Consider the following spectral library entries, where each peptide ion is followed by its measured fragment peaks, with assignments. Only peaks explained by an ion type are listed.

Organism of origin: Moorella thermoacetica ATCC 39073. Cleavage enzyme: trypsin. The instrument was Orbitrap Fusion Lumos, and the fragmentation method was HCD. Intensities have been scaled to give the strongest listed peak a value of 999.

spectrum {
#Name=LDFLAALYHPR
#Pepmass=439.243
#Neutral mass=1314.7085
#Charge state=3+
# MZ  intensity  label
110.072  57  imm H
120.081  494  imm F
136.076  93  imm Y
143.081  30  internal AA
157.134  152  internal LA-CO
175.119  145  y1
185.129  124  internal LA
201.124  285  a2
205.119  43  y3 2+
229.119  239  b2
233.165  372  internal FL-CO
235.108  396  internal DF-CO
255.146  84  y2-NH3
256.166  117  internal LAA
261.160  177  internal FL
263.103  288  internal DF
272.172  361  y2
286.650  59  y4 2+
301.129  39  internal YH
332.197  96  internal FLA
343.193  101  y5 2+
376.188  185  b3
378.711  126  y6 2+
392.204  30  y3-NH3
403.237  31  internal FLAA
409.231  278  y3
414.229  144  y7 2+
447.224  68  internal DFLA
470.772  46  y8 2+
572.294  624  y4
685.379  449  y5
756.416  649  y6
810.426  42  y7-NH3
827.454  999  y7
940.537  163  y8
}
Estimated confidence: 0.99

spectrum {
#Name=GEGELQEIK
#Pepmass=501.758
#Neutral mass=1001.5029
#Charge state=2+
# MZ  intensity  label
129.102  272  y1-H2O
130.086  164  y1-NH3
147.113  408  y1
159.077  719  a2
187.072  688  b2
242.186  73  y2-H2O
244.093  100  b3
260.196  577  y2
300.156  74  internal GEL
517.300  183  y4
630.382  410  y5
759.427  101  y6
816.446  999  y7
}
Estimated confidence: 0.99

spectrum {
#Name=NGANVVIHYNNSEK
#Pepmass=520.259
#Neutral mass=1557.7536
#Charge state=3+
# MZ  intensity  label
110.072  659  imm H
129.103  999  y1-H2O
130.087  387  y1-NH3
136.076  502  imm Y
147.113  937  y1
172.072  201  b2
243.109  180  b3
313.188  143  internal NVV
350.220  151  internal VIH
446.201  457  y7 2+
502.747  298  y8 2+
552.284  192  y9 2+
591.275  221  y5
658.838  141  y11 2+
659.339  144  y11 2+ iso1
754.337  448  y6
891.397  463  y7
1004.480  294  y8
1103.558  214  y9
}
Estimated confidence: 0.99

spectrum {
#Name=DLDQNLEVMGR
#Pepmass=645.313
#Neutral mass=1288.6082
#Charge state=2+
# MZ  intensity  label
158.093  39  y1-NH3
175.119  129  y1
201.124  999  a2
215.114  43  y2-NH3
228.135  37  internal NL
229.119  280  b2
232.141  241  y2
243.109  34  internal QN
244.093  172  internal DQ
326.135  30  b3-H2O
344.146  123  b3
357.176  50  internal LDQ
358.135  77  internal DQN
363.181  326  y3
454.192  32  b4-H2O
462.250  428  y4
464.738  47  y8-H2O 2+
471.221  50  internal LDQN
472.208  32  b4
569.216  58  b5-NH3
573.282  89  y5-H2O
586.247  49  b5
591.293  606  y5
682.311  29  b6-NH3
699.331  40  b6
704.377  422  y6
801.396  100  y7-NH3
818.420  536  y7
928.469  37  y8-H2O
929.453  170  y8-NH3
946.479  214  y8
1044.481  86  y9-NH3
1061.506  368  y9
}
Estimated confidence: 0.99

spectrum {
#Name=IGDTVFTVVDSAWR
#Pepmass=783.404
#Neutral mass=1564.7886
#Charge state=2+
# MZ  intensity  label
120.081  35  imm F
171.113  36  b2
173.129  37  internal TV-CO
175.119  90  y1
201.123  47  internal TV
217.082  39  internal DT
256.093  69  internal GDT-H2O
274.103  99  internal GDT
286.140  107  b3
330.182  35  internal TVF-H2O
344.173  29  y2-NH3
348.193  21  internal TVF
359.193  26  a4
361.199  23  y2
369.178  117  b4-H2O
373.172  89  internal GDTV
387.188  97  b4
432.239  20  y3
458.262  69  a5
468.245  47  b5-H2O
486.258  38  b5
519.268  297  y4
634.295  118  y5
733.363  260  y6
832.432  225  y7
915.464  18  y8-H2O
933.479  506  y8
1062.537  66  y9-H2O
1063.526  23  y9-NH3
1080.548  999  y9
1179.617  165  y10
1280.666  55  y11
1395.687  25  y12
1452.709  74  y13
}
Estimated confidence: 0.99